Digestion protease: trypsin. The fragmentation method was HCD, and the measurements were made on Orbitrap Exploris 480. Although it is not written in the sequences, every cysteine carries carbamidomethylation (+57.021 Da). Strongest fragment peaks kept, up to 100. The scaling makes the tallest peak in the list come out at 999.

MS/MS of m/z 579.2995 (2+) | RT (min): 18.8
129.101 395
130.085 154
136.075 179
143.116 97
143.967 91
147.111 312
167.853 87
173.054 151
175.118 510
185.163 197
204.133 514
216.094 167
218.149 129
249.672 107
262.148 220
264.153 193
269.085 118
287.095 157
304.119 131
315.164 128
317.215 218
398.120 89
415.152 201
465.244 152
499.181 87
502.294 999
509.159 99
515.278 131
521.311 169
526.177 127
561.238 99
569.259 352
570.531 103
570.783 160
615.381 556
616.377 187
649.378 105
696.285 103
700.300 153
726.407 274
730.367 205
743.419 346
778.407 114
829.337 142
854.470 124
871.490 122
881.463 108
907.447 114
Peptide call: DGNQQIGGALGK
Est. probability: 0.99
Modified residues: none; Formula: C47H80N16O18; Calculated mass: 1156.5836 Da; Precursor mass error: +0.7 ppm; Matched intensity: 47%; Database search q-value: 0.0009
Interpreted peaks: 129.101 -> y_1-H2O | 130.085 -> y_1-NH3 | 147.111 -> y_1 | 173.054 -> b_2 | 204.133 -> y_2 | 269.085 -> b_3-H2O | 287.095 -> b_3 | 317.215 -> y_3 | 415.152 -> b_4 | 502.294 -> y_6 | 570.783 -> prec-NH3^2 | 615.381 -> y_7 | 696.285 -> b_7-NH3 | 726.407 -> y_8-NH3 | 854.470 -> y_9-NH3 | 871.490 -> y_9
Probable co-eluting peptide: RPAEDMEEEQAFKR (3+, m/z 579.27): 175.118 -> y_1 | 521.311 -> y_4 | 569.259 -> b_5 | 700.300 -> b_6 | 778.407 -> y_6 | 829.337 -> b_7